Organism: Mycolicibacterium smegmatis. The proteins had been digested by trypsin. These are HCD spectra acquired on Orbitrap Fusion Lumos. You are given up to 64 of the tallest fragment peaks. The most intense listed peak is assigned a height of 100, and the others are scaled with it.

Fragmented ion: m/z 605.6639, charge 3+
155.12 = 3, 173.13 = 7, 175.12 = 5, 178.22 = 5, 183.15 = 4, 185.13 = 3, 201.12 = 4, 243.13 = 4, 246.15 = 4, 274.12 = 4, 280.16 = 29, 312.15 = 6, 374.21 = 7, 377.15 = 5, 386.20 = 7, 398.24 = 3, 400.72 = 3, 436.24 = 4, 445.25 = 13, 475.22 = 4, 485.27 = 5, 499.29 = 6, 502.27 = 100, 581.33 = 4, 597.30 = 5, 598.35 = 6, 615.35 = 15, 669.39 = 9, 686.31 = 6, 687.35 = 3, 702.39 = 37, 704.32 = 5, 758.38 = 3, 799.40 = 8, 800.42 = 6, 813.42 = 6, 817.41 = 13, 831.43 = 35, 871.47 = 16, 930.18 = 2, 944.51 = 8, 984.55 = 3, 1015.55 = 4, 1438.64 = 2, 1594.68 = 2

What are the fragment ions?
y5 = 502.27, y7 = 702.39, y8 = 831.43, b9 = 871.47, y6 = 615.35, y4 = 445.25, b7 = 669.39, y9 = 944.51, y3 = 374.21, a2 = 173.13, b4 = 386.20, b8 = 800.42, b6 = 598.35, y8-18 = 813.42, b5 = 499.29, y1 = 175.12, b6-17 = 581.33, y10 = 1015.55, b2 = 201.12, y2 = 246.15, IE internal = 243.13, AMA internal = 274.12, b10 = 984.55, NALV internal = 398.24, AL internal = 185.13

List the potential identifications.
ISNALVAMAIESLGAQAR
Confidence: 0.99
Alternatives: -

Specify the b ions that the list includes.
b2, b4, b5, b6, b7, b8, b9 and b10.

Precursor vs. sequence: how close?
Error in ppm: -1.2 (calculated m/z 605.6646).